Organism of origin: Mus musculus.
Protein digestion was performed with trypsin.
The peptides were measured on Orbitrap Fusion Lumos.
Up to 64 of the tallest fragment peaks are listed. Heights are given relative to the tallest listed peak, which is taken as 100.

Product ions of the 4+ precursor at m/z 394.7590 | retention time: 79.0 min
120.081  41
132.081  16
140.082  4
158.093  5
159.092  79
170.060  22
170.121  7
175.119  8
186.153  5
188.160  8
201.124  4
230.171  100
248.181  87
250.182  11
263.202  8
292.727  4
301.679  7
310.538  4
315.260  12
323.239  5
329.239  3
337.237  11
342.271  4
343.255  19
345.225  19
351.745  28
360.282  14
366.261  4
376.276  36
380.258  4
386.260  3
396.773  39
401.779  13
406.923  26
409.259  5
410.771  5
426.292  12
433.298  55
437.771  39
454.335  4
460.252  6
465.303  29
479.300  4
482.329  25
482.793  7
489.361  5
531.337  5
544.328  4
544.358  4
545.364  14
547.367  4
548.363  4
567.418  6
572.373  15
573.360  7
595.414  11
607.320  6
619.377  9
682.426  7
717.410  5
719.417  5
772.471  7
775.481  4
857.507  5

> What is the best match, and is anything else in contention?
{"[TMT6plex]-IRIFDLGRK[TMT6plex]": "very strong, 99%"}

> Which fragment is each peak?
m/z 376.276: y1
m/z 351.745: y4^2+
m/z 409.259: y5^2+
m/z 482.793: y6^2+
m/z 343.255: b1
m/z 250.182: b2^2+
m/z 380.258: b4^2+
m/z 437.771: b5^2+
m/z 572.373: y3-17
m/z 482.329: b2-17
m/z 595.414: b3-17
m/z 857.507: b5-17
m/z 315.260: a1
m/z 120.081: immonium F
m/z 230.171: tag ion

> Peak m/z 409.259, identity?
Peak at m/z 409.259, assigned y5^2+: the last 5 residues (DLGRK), charge 2+.

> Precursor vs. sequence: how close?
With a calculated m/z of 394.7579, the error comes to +2.7 ppm.

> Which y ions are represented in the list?
y1, y4, y5 and y6.

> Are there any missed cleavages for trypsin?
Missed after R2 and R8; count 2.